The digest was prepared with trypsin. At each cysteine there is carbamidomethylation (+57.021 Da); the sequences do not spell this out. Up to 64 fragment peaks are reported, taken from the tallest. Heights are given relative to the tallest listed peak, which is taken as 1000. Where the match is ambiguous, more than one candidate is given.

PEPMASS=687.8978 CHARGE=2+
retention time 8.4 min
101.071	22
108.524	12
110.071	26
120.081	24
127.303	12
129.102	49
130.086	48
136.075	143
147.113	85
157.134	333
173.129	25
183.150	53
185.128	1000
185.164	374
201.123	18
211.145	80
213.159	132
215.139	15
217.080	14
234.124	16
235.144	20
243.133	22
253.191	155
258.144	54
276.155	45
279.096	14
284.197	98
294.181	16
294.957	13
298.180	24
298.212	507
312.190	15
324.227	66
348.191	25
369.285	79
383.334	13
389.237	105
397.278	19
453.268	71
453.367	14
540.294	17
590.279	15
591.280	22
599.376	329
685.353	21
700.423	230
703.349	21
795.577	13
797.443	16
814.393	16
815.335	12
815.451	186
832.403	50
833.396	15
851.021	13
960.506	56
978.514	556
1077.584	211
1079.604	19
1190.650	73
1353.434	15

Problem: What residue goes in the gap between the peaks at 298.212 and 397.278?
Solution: The step is 99.066; valine (V) has residue mass 99.068 and matches it.

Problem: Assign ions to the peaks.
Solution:
- y1-18, 129.102
- y1-17, 130.086
- imm. Y, 136.075
- y1, 147.113
- a2, 157.134
- internal PL-28, 183.150
- b2, 185.128
- internal LV-28, 185.164
- internal PL, 211.145
- internal LV, 213.159
- internal LE-28, 215.139
- internal DT, 217.080
- internal LE, 243.133
- y2-18, 258.144
- y2, 276.155
- internal YD, 279.096
- internal ALV, 284.197
- internal TPL-18, 294.181
- b3, 298.212
- internal TPL, 312.190
- internal PLL, 324.227
- a4, 369.285
- y3, 389.237
- b4, 397.278
- internal PLLE, 453.268
- y5, 599.376
- y6, 700.423
- y7-18, 797.443
- y7, 815.451
- y8-18, 960.506
- y8, 978.514
- y9, 1077.584

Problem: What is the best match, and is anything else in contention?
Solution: LALVYDTPLLEK
Conf.: near certain